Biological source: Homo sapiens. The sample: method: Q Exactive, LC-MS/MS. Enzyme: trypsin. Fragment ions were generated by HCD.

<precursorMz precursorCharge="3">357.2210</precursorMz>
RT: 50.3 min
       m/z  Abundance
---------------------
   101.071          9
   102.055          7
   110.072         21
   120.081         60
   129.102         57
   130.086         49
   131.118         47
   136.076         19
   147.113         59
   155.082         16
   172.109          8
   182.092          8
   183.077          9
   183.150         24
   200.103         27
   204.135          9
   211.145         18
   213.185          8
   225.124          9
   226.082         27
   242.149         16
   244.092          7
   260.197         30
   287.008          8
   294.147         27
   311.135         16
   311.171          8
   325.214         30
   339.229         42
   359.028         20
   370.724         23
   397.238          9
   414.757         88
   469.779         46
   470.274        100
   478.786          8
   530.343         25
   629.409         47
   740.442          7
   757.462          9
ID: LQAQVRIGGK (confident, 99%)
PTMs: none; Elemental formula: C46H84N16O13; Monoisotopic mass: 1068.6404 Da; Precursor error: +0.7 ppm; Bond coverage: 7 of 9
Matched peaks:
101.071	imm Q
129.102	y1-H2O
130.086	y1-NH3
147.113	y1
172.109	int(QA-CO)
200.103	int(QA)
204.135	y2
225.124	b2-NH3
242.149	b2
370.724	y7-NH3^2
414.757	y8^2
470.274	y9-NH3^2
478.786	y9^2
530.343	y5
629.409	y6
740.442	y7-NH3
757.462	y7